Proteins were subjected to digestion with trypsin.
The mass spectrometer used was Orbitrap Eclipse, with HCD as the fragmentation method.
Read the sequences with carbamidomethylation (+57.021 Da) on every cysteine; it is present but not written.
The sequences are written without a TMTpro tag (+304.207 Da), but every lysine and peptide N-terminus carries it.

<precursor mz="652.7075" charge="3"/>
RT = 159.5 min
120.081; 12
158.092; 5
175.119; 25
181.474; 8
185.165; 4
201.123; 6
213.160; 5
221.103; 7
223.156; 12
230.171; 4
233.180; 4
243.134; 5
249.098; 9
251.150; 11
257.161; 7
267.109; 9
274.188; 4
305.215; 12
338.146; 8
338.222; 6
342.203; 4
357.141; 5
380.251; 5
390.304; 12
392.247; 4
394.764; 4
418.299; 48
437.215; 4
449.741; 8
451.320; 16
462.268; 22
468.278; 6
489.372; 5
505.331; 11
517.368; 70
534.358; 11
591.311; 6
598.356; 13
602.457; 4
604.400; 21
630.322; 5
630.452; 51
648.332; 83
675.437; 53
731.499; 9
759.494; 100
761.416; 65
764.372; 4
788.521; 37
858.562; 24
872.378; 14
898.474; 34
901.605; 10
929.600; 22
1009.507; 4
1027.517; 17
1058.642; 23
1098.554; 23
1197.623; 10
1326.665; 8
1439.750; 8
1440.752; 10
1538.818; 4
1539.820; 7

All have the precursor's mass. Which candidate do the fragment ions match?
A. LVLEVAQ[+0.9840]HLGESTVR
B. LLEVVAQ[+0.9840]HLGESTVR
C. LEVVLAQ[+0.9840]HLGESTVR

A, sequence LVLEVAQ[+0.9840]HLGESTVR. Matches among the b and y ions: 22 for A, 18 for B and 16 for C.

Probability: 99%
Assigned peaks:
- y1 +R, 175.119
- y2 +V, 274.188
- y4 +ST, 462.268
- y5 +E, 591.311
- y6 +G, 648.332
- y7 +L, 761.416
- y8 +H, 898.474
- y8^2, 449.741
- y9 +Q[+0.9840], 1027.517
- y10 +A, 1098.554
- y11 +V, 1197.623
- y12 +E, 1326.665
- y13 +L, 1439.750
- y14 +V, 1538.818
- b1 +L, 418.299
- b2 +V, 517.368
- b3 +L, 630.452
- b4 +E, 759.494
- b5 +V, 858.562
- b6 +A, 929.600
- b7 +Q[+0.9840], 1058.642
- b8^2 +H, 598.356
- y1-NH3, 158.092
- y2-NH3, 257.161
- y6-H2O, 630.322
- y9-H2O, 1009.507
- a1, 390.304
- a2, 489.372
- a3, 602.457
- a4, 731.499
- a6, 901.605
- int. VL-CO, 185.165
- int. TV, 201.123
- int. VL, 213.160
- int. HL-CO, 223.156
- int. LE, 243.134
- int. HL, 251.150
- int. Q[+0.9840]H, 267.109
- int. AQ[+0.9840]H, 338.146
- int. VLE, 342.203
- int. VAQ[+0.9840]H, 437.215
- whole tag, 305.215
- y13 M+1, 1440.752
- y14 M+1, 1539.820